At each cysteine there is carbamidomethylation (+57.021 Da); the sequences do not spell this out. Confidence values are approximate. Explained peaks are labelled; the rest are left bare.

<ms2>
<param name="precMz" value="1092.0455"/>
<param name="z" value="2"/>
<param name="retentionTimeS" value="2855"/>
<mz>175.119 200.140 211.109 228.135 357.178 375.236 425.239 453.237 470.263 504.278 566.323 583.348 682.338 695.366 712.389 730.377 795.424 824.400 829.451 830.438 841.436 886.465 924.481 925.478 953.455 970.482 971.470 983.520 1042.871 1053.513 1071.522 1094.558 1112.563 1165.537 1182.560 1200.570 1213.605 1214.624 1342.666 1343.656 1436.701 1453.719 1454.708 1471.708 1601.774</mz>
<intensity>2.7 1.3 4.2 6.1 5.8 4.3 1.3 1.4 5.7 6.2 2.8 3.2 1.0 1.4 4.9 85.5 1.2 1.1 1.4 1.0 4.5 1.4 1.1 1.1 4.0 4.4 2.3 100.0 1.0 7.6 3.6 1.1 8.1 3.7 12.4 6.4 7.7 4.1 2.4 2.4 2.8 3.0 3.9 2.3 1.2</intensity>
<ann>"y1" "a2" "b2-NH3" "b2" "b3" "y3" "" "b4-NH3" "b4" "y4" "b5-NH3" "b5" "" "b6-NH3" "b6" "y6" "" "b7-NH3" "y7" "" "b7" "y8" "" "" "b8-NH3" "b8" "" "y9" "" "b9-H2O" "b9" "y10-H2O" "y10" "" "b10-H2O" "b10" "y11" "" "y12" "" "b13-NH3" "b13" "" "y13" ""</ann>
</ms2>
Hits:
1. NLELLEEETEPGVPEESLR [very strong, 99%]
Mods: none | Formula: C93H151N23O37 | Theoretical neutral mass: 2182.0641 Da | Intensity explained: 92% | Organism: Homo sapiens | Neutral mass: 2182.076 Da | Order not fixed by the main ion series: N1-L2, P14-E15, S17-L18

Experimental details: The sample was obtained from Homo sapiens. Proteins were subjected to digestion with trypsin. Method used for fragmentation: HCD.